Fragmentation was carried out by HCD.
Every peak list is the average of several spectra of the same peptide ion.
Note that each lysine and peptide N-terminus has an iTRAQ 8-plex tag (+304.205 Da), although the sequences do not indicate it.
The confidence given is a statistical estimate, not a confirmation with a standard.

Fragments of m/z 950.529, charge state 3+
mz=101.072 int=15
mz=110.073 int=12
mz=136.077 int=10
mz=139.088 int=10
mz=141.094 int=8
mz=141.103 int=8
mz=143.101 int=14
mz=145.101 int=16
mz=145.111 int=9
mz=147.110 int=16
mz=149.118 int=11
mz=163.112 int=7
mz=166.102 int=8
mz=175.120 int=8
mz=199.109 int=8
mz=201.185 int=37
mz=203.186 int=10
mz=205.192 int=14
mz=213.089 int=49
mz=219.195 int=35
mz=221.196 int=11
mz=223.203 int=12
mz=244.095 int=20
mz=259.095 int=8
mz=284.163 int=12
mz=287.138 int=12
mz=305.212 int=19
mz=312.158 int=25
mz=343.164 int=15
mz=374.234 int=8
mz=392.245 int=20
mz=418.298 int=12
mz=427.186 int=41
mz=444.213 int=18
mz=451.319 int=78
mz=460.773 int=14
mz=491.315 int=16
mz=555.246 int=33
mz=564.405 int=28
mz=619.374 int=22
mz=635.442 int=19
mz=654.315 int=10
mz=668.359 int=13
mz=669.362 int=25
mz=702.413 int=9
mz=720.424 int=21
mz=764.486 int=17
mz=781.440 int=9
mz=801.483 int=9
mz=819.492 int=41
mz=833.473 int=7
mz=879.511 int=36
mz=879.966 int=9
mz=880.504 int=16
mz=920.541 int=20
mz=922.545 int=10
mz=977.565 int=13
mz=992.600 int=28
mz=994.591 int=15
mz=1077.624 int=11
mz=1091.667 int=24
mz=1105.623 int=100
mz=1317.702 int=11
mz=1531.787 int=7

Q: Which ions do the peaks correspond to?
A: 451.319 = y1, 564.405 = y2, 635.442 = y3, 764.486 = y4, 879.511 = y5, 992.600 = y6, 1091.667 = y7, 392.245 = b1, 491.315 = b2, 619.374 = b3, 720.424 = b4, 819.492 = b5, 920.541 = b6, 977.565 = b7, 1105.623 = b8, 1317.702 = b10, 1531.787 = b12, 374.234 = y4-NH3 2+, 702.413 = b4-H2O, 801.483 = b5-H2O, 1077.624 = a8, 213.089 = int PD, 244.095 = int DQ, 287.138 = int TGQ, 312.158 = int PDV, 343.164 = int VDQ, 427.186 = int PDVD, 555.246 = int PDVDQ, 654.315 = int PDVDQV, 101.072 = imm Q, 305.212 = tag ion, 880.504 = y5 M+1

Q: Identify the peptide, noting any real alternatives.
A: SVQTVTGQPDVDQVVLDEAIK
Probability: 99%
Alternative assignments: -

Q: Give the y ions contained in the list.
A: y1, y2, y3, y4, y5, y6 and y7.

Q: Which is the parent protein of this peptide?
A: Probable L,D-transpeptidase YbiS (ybiS, P0AAX8), residues 276 to 296.

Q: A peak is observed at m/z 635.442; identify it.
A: Identity of m/z 635.442: y3 - the last 3 residues (AIK), charge 1+.

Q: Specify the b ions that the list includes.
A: b1, b2, b3, b4, b5, b6, b7, b8, b10 and b12.